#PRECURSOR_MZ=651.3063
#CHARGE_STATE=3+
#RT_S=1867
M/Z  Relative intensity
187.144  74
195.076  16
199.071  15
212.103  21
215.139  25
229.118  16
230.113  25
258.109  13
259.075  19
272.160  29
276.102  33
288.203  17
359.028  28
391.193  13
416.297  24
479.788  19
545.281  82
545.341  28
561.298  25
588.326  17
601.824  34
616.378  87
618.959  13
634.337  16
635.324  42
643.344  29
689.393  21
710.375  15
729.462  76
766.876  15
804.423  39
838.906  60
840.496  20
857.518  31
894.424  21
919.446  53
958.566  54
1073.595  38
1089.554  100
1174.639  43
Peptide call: M[Oxidation]QGSDDQTDTQLAEKLR
Estimated probability: 99%
Formula: C77H130N24O33S; Theoretical neutral mass: 1950.8953 Da; Mass error: +0.9 ppm; Bonds covered: 11 of 16; Protein's organism: Chlorobaculum tepidum; Order not shown by the fragments: M1-Q2, G3-S4, D5-Q7, L16-R17
Peak labels: 212.103 is b2-CH4SO, 230.113 is int(QT), 259.075 is b2-NH3, 276.102 is b2, 288.203 is y2, 416.297 is y3, 479.788 is y8²⁺, 545.341 is y4, 616.378 is y5, 643.344 is y11-NH3²⁺, 729.462 is y6, 766.876 is y13²⁺, 838.906 is y15²⁺, 840.496 is y7-NH3, 857.518 is y7, 894.424 is y16-NH3²⁺, 958.566 is y8, 1073.595 is y9, 1174.639 is y10

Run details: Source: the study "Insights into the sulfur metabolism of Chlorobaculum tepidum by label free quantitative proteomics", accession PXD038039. Taxonomy: Chlorobaculum tepidum TLS. Conditions of this sample: material: extracellular sulfur globules; time: 20 hours post incubation. Peptides were generated by digestion with trypsin. Peptides were fragmented with HCD.